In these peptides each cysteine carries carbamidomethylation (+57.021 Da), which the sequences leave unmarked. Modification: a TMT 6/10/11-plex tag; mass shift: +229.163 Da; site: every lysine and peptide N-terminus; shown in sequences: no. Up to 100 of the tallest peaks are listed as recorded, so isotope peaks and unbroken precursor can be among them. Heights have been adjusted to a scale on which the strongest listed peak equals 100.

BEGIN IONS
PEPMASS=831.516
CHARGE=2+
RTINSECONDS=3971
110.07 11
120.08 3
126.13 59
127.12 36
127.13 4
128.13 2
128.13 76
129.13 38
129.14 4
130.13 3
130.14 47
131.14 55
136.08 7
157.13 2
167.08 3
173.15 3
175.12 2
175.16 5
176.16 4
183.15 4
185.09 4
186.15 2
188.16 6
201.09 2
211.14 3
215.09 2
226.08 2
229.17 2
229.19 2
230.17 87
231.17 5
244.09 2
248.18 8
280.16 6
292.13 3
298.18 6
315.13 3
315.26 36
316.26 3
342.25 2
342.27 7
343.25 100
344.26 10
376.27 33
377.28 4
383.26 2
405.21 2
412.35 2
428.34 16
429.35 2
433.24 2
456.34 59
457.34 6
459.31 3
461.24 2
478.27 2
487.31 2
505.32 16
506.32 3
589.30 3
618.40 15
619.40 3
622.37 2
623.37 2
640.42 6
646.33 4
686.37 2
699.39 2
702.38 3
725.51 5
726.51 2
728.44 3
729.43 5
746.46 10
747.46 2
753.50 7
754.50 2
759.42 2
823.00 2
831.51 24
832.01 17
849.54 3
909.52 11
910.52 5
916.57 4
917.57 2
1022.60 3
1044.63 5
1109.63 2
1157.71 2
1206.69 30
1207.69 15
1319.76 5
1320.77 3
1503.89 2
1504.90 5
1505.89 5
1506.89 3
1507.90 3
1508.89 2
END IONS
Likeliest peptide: LLPSLYQLEK
Chance of being right: 0.99
Lower-ranked matches: none found
Modified residues: only the fixed ones
Chemical formula: C73[13C]8H134N14[15N]2O20
Calculated mass: 1661.0169 Da
Share of listed intensity explained: 89%
Cleavages seen: 9 of 9
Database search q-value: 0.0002
Residues the ladder does not order: none
What each peak is:
ion	m/z
reporter	126.13
reporter	127.12
reporter	127.13
reporter	128.13
reporter	128.13
reporter	129.13
reporter	129.14
reporter	130.13
reporter	130.14
reporter	131.14
Imm-Y	136.08
int(PS-H2O)	167.08
int(LP-CO)	183.15
int(PS)	185.09
int(LP)	211.14
cleaved tag	230.17
cleaved tag isotope	231.17
int(LPS-H2O)	280.16
int(YQ)	292.13
int(LPS)	298.18
a1	315.26
a1 isotope	316.26
b1	343.25
b1 isotope	344.26
y1	376.27
y1 isotope	377.28
int(LYQ)	405.21
a2	428.34
a2 isotope	429.35
b2	456.34
b2 isotope	457.34
int(PSLY)	461.24
y2-H2O	487.31
y2	505.32
y2 isotope	506.32
int(PSLYQ)	589.30
y3	618.40
y3 isotope	619.40
b4	640.42
int(PSLYQL)	702.38
a5	725.51
a5 isotope	726.51
y4-H2O	728.44
y4-NH3	729.43
y4	746.46
y4 isotope	747.46
b5	753.50
b5 isotope	754.50
precursor-NH3++	823.00
precursor++	831.51
precursor++ isotope	832.01
y5	909.52
y5 isotope	910.52
b6	916.57
b6 isotope	917.57
y6	1022.60
b7	1044.63
y7	1109.63
b8	1157.71
y8	1206.69
y8 isotope	1207.69
y9	1319.76
y9 isotope	1320.77

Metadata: Proteins were proteolysed with trypsin.